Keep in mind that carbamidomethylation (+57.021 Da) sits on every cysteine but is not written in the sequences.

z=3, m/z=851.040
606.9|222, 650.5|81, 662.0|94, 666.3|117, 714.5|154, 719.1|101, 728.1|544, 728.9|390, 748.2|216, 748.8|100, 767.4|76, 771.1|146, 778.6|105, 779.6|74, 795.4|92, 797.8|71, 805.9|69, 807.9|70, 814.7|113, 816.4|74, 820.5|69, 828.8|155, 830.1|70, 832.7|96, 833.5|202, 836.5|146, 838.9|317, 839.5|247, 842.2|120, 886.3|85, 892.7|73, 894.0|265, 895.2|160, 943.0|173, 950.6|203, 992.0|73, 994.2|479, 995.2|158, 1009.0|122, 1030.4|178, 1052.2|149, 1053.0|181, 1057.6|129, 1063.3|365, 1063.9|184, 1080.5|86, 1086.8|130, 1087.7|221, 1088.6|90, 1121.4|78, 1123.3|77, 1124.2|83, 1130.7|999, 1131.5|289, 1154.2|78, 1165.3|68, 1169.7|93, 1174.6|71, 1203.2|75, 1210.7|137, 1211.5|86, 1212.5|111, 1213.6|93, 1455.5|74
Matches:
#1 MCSWSLDMLSQPQDSMELQHK - 0.99
Modifications: only the fixed ones
Calculated mass: 2550.1011 Da
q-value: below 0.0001
Measured neutral mass: 2550.098 Da
Explained peaks:
y10 1212.5
y12^2 +SQ 714.5
y13^2 +L 771.1
y14^2 +M 836.5
y15^2 +D 894.0
y16^2 +L 950.6
y17^2 +S 994.2
y19^2 +SW 1130.7
y20^2 +C 1210.7
b20^2 1203.2
y6-18 767.4
y19-18^2 1121.4
b12^2 or y18-18^3 719.1
y10 iso1 1213.6

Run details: The origin of the sample is Magallana gigas. The proteins underwent trypsin digestion. Low-resolution MS/MS; allow 0.5 m/z on fragment masses.